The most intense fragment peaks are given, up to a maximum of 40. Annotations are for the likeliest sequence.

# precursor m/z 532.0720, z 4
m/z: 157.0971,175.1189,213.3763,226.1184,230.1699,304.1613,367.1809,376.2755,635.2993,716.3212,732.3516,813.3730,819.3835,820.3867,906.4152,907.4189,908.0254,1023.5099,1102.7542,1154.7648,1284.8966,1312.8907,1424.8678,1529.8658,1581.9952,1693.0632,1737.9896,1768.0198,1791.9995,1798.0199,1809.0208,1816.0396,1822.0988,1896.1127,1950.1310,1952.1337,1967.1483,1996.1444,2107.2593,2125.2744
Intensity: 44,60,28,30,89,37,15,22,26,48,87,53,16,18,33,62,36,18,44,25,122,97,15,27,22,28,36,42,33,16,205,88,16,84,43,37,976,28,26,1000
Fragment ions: 175.1189 y1, 304.1613 y2, 716.3212 y6, 813.3730 y7, 1023.5099 y9, 1102.7542 b4, 1312.8907 b6, 1693.0632 b10, 1822.0988 b11, 1284.8966 a6, 230.1699 cleaved tag
Call: (tmt)-TK(tmt)GK(tmt)PLPPGEEER
Assignment confidence: 90%
PTMs: a TMT 6/10/11-plex tag on the N-terminus, a TMT 6/10/11-plex tag on K2 and a TMT 6/10/11-plex tag on K4 | Formula: C86[13C]12H164N21[15N]3O27 | Cleavages seen: 6 of 12 | Residues the ladder does not order: T1-K4, P5-L6, P8-E10

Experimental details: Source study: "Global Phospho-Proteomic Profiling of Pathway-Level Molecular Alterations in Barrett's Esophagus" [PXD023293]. Source species: Homo sapiens. Proteins were cut into peptides with trypsin. Spectra were acquired on Q Exactive HF-X. The software merged each recognised isotope cluster into one peak at charge 1.